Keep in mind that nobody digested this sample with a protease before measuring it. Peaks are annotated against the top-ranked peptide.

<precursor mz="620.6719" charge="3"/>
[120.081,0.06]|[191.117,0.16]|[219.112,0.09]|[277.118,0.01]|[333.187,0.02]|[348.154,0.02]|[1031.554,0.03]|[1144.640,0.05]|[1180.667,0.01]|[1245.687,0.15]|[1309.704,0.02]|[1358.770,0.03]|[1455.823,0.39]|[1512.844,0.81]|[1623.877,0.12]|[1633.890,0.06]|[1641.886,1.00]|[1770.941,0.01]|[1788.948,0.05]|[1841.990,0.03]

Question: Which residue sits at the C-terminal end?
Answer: R = arginine.

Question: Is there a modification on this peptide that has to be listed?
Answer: No modification to report.

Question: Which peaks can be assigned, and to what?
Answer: 333.187 = y3 +GTR, 1031.554 = y9, 1144.640 = y10 +I, 1245.687 = y11 +T, 1358.770 = y12 +I, 1455.823 = y13 +P, 1512.844 = y14 +G, 1641.886 = y15 +E, 1788.948 = y16 +F, 219.112 = b2 +AF, 348.154 = b3 +E, 1623.877 = y15-H2O, 1770.941 = y16-H2O, 191.117 = a2, 277.118 = int FE, 120.081 = immonium F

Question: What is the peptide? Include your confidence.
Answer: AFEGPITITIVNRDGTR
Estimated confidence: 0.99

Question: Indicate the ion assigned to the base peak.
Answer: The peak at m/z 1641.886 comes from y15, that is, the last 15 residues (EGPITITIVNRDGTR), charge 1+.

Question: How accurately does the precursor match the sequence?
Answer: The mass error is +2.0 ppm, as the calculated m/z is 620.6706.

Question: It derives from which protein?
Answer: CD44 antigen (CD44, Q29423), residues 138 to 154.

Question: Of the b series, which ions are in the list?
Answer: b2 and b3.